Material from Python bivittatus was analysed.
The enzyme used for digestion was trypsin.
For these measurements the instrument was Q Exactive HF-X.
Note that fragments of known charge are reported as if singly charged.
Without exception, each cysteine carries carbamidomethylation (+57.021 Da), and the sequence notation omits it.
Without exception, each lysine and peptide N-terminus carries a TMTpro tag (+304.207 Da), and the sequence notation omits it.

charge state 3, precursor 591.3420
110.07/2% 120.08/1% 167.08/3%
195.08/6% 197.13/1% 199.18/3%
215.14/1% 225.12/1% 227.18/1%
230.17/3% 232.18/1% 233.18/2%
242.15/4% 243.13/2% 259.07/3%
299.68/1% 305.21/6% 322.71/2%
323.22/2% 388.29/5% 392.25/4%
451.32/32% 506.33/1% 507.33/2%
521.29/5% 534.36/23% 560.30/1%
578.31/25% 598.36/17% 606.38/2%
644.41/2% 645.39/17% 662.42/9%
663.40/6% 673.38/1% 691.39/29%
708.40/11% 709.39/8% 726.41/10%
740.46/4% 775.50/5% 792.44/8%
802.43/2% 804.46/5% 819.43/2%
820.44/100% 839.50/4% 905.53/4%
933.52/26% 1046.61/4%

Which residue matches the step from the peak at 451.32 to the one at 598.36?
Taking the difference yields 147.04, in agreement with methionine (M) with oxidation, residue mass 147.04.

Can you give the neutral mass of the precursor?
By the relation M = (m/z − 1.00728) × 3, M is 1771.004 Da.

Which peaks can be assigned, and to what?
451.32 is y(1) +K, 598.36 is y(2) +M[Oxidation], 299.68 is y(2)++, 726.41 is y(3) +Q, 839.50 is y(4) +L, 392.25 is b(1) +S, 521.29 is b(2) +E, 578.31 is b(3) +G, 691.39 is b(4) +L, 820.44 is b(5) +E, 933.52 is b(6) +I, 1046.61 is b(7) +L, 534.36 is y(2)-CH4SO, 662.42 is y(3)-CH4SO, 708.40 is y(3)-H2O, 709.39 is y(3)-NH3, 775.50 is y(4)-CH4SO, 560.30 is b(3)-H2O, 673.38 is b(4)-H2O, 802.43 is b(5)-H2O, 663.40 is a(4), 792.44 is a(5), 905.53 is a(6), 199.18 is int. IL-CO, 215.14 is int. LE-CO, 225.12 is int. LE-H2O, 227.18 is int. IL, 242.15 is int. LQ, 243.13 is int. LE, 305.21 is tag ion

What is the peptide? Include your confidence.
SEGLEILQM[Oxidation]K
Assignment confidence: 0.99
Other possibilities: none close

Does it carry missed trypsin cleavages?
There are none.

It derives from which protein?
LOW QUALITY PROTEIN: coiled-coil domain-containing protein 141 (CCDC141, A0A9F2N2T5), residues 804 to 813.